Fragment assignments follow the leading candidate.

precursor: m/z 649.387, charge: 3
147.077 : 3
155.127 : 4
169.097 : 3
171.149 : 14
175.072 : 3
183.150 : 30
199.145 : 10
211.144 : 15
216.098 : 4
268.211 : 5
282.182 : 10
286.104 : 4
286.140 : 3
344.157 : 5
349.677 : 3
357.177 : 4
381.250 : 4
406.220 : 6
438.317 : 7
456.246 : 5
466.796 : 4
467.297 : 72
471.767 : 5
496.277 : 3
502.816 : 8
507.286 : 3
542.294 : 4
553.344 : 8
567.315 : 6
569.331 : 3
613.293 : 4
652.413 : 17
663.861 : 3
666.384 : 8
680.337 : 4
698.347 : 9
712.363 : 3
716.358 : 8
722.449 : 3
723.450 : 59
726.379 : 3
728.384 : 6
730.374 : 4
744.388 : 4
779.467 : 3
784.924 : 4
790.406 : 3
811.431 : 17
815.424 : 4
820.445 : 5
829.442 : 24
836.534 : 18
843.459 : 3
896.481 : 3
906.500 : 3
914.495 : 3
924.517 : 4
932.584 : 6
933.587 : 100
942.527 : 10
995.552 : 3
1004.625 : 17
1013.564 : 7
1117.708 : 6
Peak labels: 155.127 -> y1 +K(+8); 268.211 -> y2 +L; 438.317 -> y4 +AV; 553.344 -> y5 +D; 652.413 -> y6 +V; 723.450 -> y7 +A; 836.534 -> y8 +I; 933.587 -> y9 +P; 467.297 -> y9++; 1004.625 -> y10 +A; 502.816 -> y10++; 1117.708 -> y11 +L; 199.145 -> b2 +VV; 542.294 -> b5 +SQQ; 716.358 -> b7 +SS; 829.442 -> b8 +L; 942.527 -> b9 +L; 1013.564 -> b10 +A; 698.347 -> b7-H2O; 811.431 -> b8-H2O; 924.517 -> b9-H2O; 995.552 -> b10-H2O; 171.149 -> a2; 147.077 -> internal SS-CO; 169.097 -> internal AP; 175.072 -> internal SS; 183.150 -> internal PI-CO; 211.144 -> internal PI; 216.098 -> internal SQ; 282.182 -> internal LAP; 286.140 -> internal AVD; 344.157 -> internal SQQ; 357.177 -> internal AVDA; 381.250 -> internal PIAV; 496.277 -> internal PIAVD; 567.315 -> internal PIAVDA
Candidate: VVSQQSSLLAPIAVDAVLK(+8)
Confidence: 0.99
Modified residues: a heavy SILAC label on K19
Chemical formula: C81[13C]6H152N20[15N]2O27
Matched intensity: 82%
Cleavages seen: 13 of 18
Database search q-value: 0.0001
Protein's organism: Drosophila melanogaster
Precursor neutral mass: 1945.139 Da

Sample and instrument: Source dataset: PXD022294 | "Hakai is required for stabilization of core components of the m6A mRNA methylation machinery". The sample was prepared from Drosophila melanogaster. Recorded for this sample: strain: S2R+; material: cells; silac mix: Hakai knockdown (heavy) vs lacZ control knockdown (light), forward. The proteins were cleaved with trypsin. Spectra were acquired by HCD fragmentation; the instrument was Q Exactive Plus.